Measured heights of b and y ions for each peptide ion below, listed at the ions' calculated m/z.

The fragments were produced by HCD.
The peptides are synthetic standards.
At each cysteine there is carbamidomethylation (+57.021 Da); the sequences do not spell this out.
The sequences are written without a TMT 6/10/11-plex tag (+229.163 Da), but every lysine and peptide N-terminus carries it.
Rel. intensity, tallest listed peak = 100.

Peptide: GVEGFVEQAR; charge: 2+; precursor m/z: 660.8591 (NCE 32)
-----
peak(719.393, 100) "b5"
peak(175.119, 87) "y1"
peak(374.215, 65) "y3"
peak(818.461, 65) "b6"
peak(947.504, 61) "b7"
peak(806.416, 57) "y7"
peak(515.303, 47) "b3"
peak(386.260, 35) "b2"
peak(287.192, 34) "b1"
peak(572.324, 34) "b4"
peak(935.458, 31) "y8"
peak(1146.599, 25) "b9"
peak(1075.562, 23) "b8"
peak(246.156, 13) "y2"
peak(1034.526, 13) "y9"
peak(602.326, 10) "y5"
peak(503.257, 9) "y4"
peak(749.394, 6) "y6"
-----

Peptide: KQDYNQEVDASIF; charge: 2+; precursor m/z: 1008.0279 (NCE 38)
-----
peak(682.864, 100) "b7²⁺"
peak(789.912, 88) "b9²⁺"
peak(618.343, 52) "b6²⁺"
peak(830.514, 22) "b3"
peak(732.398, 18) "b8²⁺"
peak(825.430, 14) "b10²⁺"
peak(1107.620, 12) "b5"
peak(587.428, 11) "b1"
peak(1235.678, 5) "b6"
peak(1364.721, 5) "b7"
peak(715.487, 4) "b2"
peak(868.946, 4) "b11²⁺"
peak(279.170, 3) "y2"
peak(993.577, 3) "b4"
peak(166.086, 2) "y1"
-----

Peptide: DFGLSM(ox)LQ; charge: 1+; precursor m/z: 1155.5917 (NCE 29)
-----
peak(662.371, 100) "b4"
peak(749.403, 83) "b5"
peak(1009.523, 65) "b7"
peak(896.439, 57) "b6"
peak(345.197, 48) "b1"
peak(549.287, 42) "b3"
peak(492.266, 39) "b2"
peak(260.160, 6) "y2"
peak(811.402, 5) "y7"
peak(147.076, 3) "y1"
peak(664.333, 2) "y6"
-----